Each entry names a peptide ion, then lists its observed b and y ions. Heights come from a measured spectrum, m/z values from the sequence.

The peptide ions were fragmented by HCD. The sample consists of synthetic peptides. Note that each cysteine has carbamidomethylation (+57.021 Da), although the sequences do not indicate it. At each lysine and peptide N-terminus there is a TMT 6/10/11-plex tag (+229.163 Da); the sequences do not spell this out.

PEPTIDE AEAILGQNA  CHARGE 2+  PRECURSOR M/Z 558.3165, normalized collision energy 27
Ion at 614.371, int. 100 "b4"
Ion at 727.455, int. 92 "b5"
Ion at 912.535, int. 35 "b7"
Ion at 204.098, int. 34 "y2"
Ion at 784.477, int. 27 "b6"
Ion at 501.287, int. 20 "b3"
Ion at 389.178, int. 6 "y4"
Ion at 430.250, int. 5 "b2"
Ion at 332.156, int. 3 "y3"

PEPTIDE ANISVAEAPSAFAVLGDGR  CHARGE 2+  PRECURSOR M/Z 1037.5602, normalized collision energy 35
Ion at 232.140, int. 100 "y2"
Ion at 415.250, int. 63 "b2"
Ion at 914.514, int. 57 "b7"
Ion at 615.366, int. 56 "b4"
Ion at 985.552, int. 56 "b8"
Ion at 1160.606, int. 48 "y12"
Ion at 1360.686, int. 46 "y14"
Ion at 1089.569, int. 45 "y11"
Ion at 1546.786, int. 42 "y16"
Ion at 714.435, int. 38 "b5"
Ion at 528.334, int. 35 "b3"
Ion at 301.207, int. 34 "b1"
Ion at 785.472, int. 33 "b6"
Ion at 1459.754, int. 21 "y15"
Ion at 175.119, int. 18 "y1"
Ion at 1289.648, int. 18 "y13"
Ion at 517.273, int. 15 "y5"
Ion at 1659.870, int. 9 "y17"
Ion at 1773.913, int. 9 "y18"
Ion at 834.447, int. 8 "y8"
Ion at 404.189, int. 7 "y4"
Ion at 687.378, int. 7 "y7"
Ion at 1240.673, int. 7 "b11"
Ion at 830.439, int. 6 "y17(2+)"
Ion at 992.516, int. 5 "y10"
Ion at 1169.636, int. 5 "b10"
Ion at 1458.779, int. 5 "b13"
Ion at 1842.980, int. 5 "b17"
Ion at 347.167, int. 4 "y3"
Ion at 1387.742, int. 4 "b12"
Ion at 1557.847, int. 4 "b14"
Ion at 905.484, int. 2 "y9"

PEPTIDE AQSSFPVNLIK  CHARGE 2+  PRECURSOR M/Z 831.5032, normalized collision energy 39
Ion at 376.276, int. 100 "y1"
Ion at 750.398, int. 72 "b5"
Ion at 603.330, int. 65 "b4"
Ion at 912.608, int. 53 "y6"
Ion at 301.207, int. 44 "b1"
Ion at 429.266, int. 43 "b2"
Ion at 489.360, int. 37 "y2"
Ion at 516.298, int. 30 "b3"
Ion at 716.487, int. 30 "y4"
Ion at 602.444, int. 22 "y3"
Ion at 1060.562, int. 19 "b8"
Ion at 946.520, int. 14 "b7"
Ion at 1173.646, int. 11 "b9"
Ion at 1059.676, int. 7 "y7"
Ion at 1146.708, int. 7 "y8"
Ion at 847.451, int. 6 "b6"
Ion at 815.555, int. 5 "y5"
Ion at 1233.740, int. 5 "y9"
Ion at 1286.731, int. 5 "b10"
Ion at 1361.799, int. 2 "y10"
Ion at 530.342, int. 1 "y7(2+)"

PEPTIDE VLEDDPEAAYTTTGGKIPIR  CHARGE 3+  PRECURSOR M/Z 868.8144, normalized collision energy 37
Ion at 801.419, int. 100 "b5"
Ion at 902.512, int. 38 "y15(2+)"
Ion at 329.239, int. 32 "b1"
Ion at 686.392, int. 23 "b4"
Ion at 175.119, int. 19 "y1"
Ion at 385.256, int. 19 "y3"
Ion at 442.323, int. 14 "b2"
Ion at 571.365, int. 12 "b3"
Ion at 969.641, int. 12 "y7"
Ion at 1272.784, int. 12 "y10"
Ion at 1027.515, int. 11 "b7"
Ion at 1070.688, int. 10 "y8"
Ion at 718.427, int. 9 "y11(2+)"
Ion at 1169.589, int. 9 "b9"
Ion at 1171.736, int. 9 "y9"
Ion at 636.896, int. 8 "y10(2+)"
Ion at 789.464, int. 8 "y13(2+)"
Ion at 586.372, int. 7 "y9(2+)"
Ion at 1098.552, int. 7 "b8"
Ion at 753.946, int. 6 "y12(2+)"
Ion at 1435.847, int. 6 "y11"
Ion at 498.340, int. 5 "y4"
Ion at 960.025, int. 5 "y16(2+)"
Ion at 535.848, int. 4 "y8(2+)"
Ion at 912.619, int. 4 "y6"
Ion at 1138.602, int. 4 "y19(2+)"
Ion at 485.324, int. 3 "y7(2+)"
Ion at 1054.052, int. 3 "b16(2+)"
Ion at 1215.662, int. 3 "b19(2+)"
Ion at 1506.884, int. 3 "y12"
Ion at 456.813, int. 2 "y6(2+)"
Ion at 1017.539, int. 2 "y17(2+)"
Ion at 1082.060, int. 2 "y18(2+)"
Ion at 1577.921, int. 2 "y13"
Ion at 288.203, int. 1 "y2"
Ion at 898.472, int. 1 "b6"
Ion at 1110.594, int. 1 "b17(2+)"

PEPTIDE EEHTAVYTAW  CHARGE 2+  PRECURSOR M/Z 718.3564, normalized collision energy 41
Ion at 488.255, int. 100 "b2"
Ion at 399.203, int. 84 "b5(2+)"
Ion at 625.314, int. 81 "b3"
Ion at 797.399, int. 58 "b5"
Ion at 726.362, int. 49 "b4"
Ion at 205.097, int. 37 "y1"
Ion at 359.213, int. 28 "b1"
Ion at 448.737, int. 19 "b6(2+)"
Ion at 896.468, int. 19 "b6"
Ion at 276.134, int. 14 "y2"
Ion at 1059.531, int. 2 "b7"

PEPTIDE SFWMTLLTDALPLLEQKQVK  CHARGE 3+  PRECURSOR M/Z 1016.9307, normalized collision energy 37
Ion at 770.995, int. 100 "y9(2+)"
Ion at 882.438, int. 62 "b5"
Ion at 995.522, int. 58 "b6"
Ion at 650.350, int. 50 "b3"
Ion at 376.276, int. 48 "y1"
Ion at 781.390, int. 45 "b4"
Ion at 464.271, int. 38 "b2"
Ion at 317.202, int. 27 "b1"
Ion at 1540.983, int. 26 "y9"
Ion at 1108.606, int. 25 "b7"
Ion at 1324.681, int. 22 "b9"
Ion at 544.863, int. 21 "y5(2+)"
Ion at 603.403, int. 21 "y3"
Ion at 609.385, int. 16 "y6(2+)"
Ion at 665.927, int. 16 "y7(2+)"
Ion at 1217.762, int. 16 "y6"
Ion at 475.344, int. 15 "y2"
Ion at 863.056, int. 15 "y11(2+)"
Ion at 960.661, int. 14 "y4"
Ion at 1395.718, int. 14 "b10"
Ion at 1088.719, int. 13 "y5"
Ion at 971.093, int. 10 "y13(2+)"
Ion at 480.834, int. 8 "y4(2+)"
Ion at 827.537, int. 8 "y10(2+)"
Ion at 920.569, int. 8 "y12(2+)"
Ion at 1209.654, int. 7 "b8"
Ion at 1330.846, int. 7 "y7"
Ion at 1508.802, int. 6 "b11"
Ion at 1443.930, int. 5 "y8"

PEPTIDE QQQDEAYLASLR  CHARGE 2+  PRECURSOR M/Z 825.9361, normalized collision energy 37
Ion at 929.453, int. 100 "b6"
Ion at 922.499, int. 92 "y8"
Ion at 175.119, int. 86 "y1"
Ion at 358.229, int. 75 "b1"
Ion at 729.373, int. 73 "b4"
Ion at 1092.516, int. 73 "b7"
Ion at 793.457, int. 53 "y7"
Ion at 858.415, int. 49 "b5"
Ion at 1293.643, int. 41 "y11"
Ion at 486.287, int. 37 "b2"
Ion at 1276.637, int. 33 "b9"
Ion at 1037.526, int. 27 "y9"
Ion at 1205.600, int. 24 "b8"
Ion at 614.346, int. 22 "b3"
Ion at 1165.585, int. 22 "y10"
Ion at 1476.753, int. 22 "b11"
Ion at 446.272, int. 18 "y4"
Ion at 559.356, int. 18 "y5"
Ion at 375.235, int. 14 "y3"
Ion at 722.420, int. 14 "y6"
Ion at 288.203, int. 12 "y2"
Ion at 1363.669, int. 8 "b10"

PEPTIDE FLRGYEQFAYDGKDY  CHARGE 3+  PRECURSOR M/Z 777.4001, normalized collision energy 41
Ion at 711.387, int. 100 "y4"
Ion at 377.239, int. 59 "b1"
Ion at 562.309, int. 59 "b7(2+)"
Ion at 826.414, int. 59 "y5"
Ion at 498.279, int. 51 "b6(2+)"
Ion at 635.843, int. 36 "b8(2+)"
Ion at 490.323, int. 31 "b2"
Ion at 995.551, int. 29 "b6"
Ion at 810.406, int. 27 "b11(2+)"
Ion at 671.361, int. 24 "b9(2+)"
Ion at 989.478, int. 23 "y6"
Ion at 323.716, int. 22 "b3(2+)"
Ion at 1123.610, int. 18 "b7"
Ion at 1060.515, int. 15 "y7"
Ion at 352.226, int. 10 "b4(2+)"
Ion at 654.366, int. 9 "y3"
Ion at 182.081, int. 8 "y1"
Ion at 1464.684, int. 7 "y10"
Ion at 297.108, int. 5 "y2"
Ion at 433.758, int. 5 "b5(2+)"
Ion at 703.445, int. 5 "b4"

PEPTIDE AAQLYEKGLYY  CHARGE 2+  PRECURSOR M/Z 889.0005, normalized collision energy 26
Ion at 798.464, int. 100 "b10(2+)"
Ion at 716.932, int. 75 "b9(2+)"
Ion at 631.879, int. 23 "b7(2+)"
Ion at 872.508, int. 20 "y5"
Ion at 1164.614, int. 17 "y7"
Ion at 660.390, int. 16 "b8(2+)"
Ion at 500.303, int. 14 "b3"
Ion at 905.493, int. 14 "b6"
Ion at 613.387, int. 13 "b4"
Ion at 301.207, int. 12 "b1"
Ion at 1277.698, int. 12 "y8"
Ion at 372.244, int. 10 "b2"
Ion at 776.450, int. 10 "b5"
Ion at 1476.794, int. 10 "y10"
Ion at 1001.551, int. 8 "y6"
Ion at 1405.756, int. 8 "y9"
Ion at 345.145, int. 1 "y2"

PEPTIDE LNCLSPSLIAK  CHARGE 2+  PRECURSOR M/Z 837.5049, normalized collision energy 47
Ion at 343.254, int. 100 "b1"
Ion at 457.297, int. 98 "b2"
Ion at 617.328, int. 90 "b3"
Ion at 376.276, int. 78 "y1"
Ion at 447.313, int. 75 "y2"
Ion at 730.412, int. 35 "b4"
Ion at 817.444, int. 33 "b5"
Ion at 560.397, int. 23 "y3"
Ion at 857.566, int. 12 "y6"
Ion at 1001.529, int. 11 "b7"
Ion at 673.481, int. 9 "y4"
Ion at 760.513, int. 5 "y5"
Ion at 944.598, int. 5 "y7"
Ion at 1114.613, int. 4 "b8"

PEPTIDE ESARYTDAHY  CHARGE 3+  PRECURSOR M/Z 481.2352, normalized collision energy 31
Ion at 526.764, int. 100 "b7(2+)"
Ion at 562.283, int. 64 "b8(2+)"
Ion at 630.812, int. 14 "b9(2+)"
Ion at 182.081, int. 6 "y1"
Ion at 319.140, int. 4 "y2"
Ion at 390.177, int. 4 "y3"
Ion at 337.195, int. 2 "b4(2+)"
Ion at 469.251, int. 2 "b6(2+)"
Ion at 606.252, int. 2 "y5"
Ion at 1052.521, int. 2 "b7"
Ion at 1123.558, int. 2 "b8"
Ion at 359.213, int. 1 "b1"
Ion at 517.282, int. 1 "b3"
Ion at 769.315, int. 1 "y6"

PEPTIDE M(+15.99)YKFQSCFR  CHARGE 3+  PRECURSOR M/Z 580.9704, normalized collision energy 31
Ion at 175.119, int. 100 "y1"
Ion at 682.853, int. 100 "y8(2+)"
Ion at 710.362, int. 70 "b7(2+)"
Ion at 586.831, int. 48 "b5(2+)"
Ion at 783.896, int. 44 "b8(2+)"
Ion at 601.321, int. 37 "y7(2+)"
Ion at 449.267, int. 33 "b3(2+)"
Ion at 630.347, int. 33 "b6(2+)"
Ion at 522.801, int. 30 "b4(2+)"
Ion at 844.377, int. 30 "y6"
Ion at 569.250, int. 22 "y4"
Ion at 377.206, int. 19 "b1"
Ion at 697.309, int. 19 "y5"
Ion at 322.187, int. 11 "y2"
Ion at 482.218, int. 7 "y3"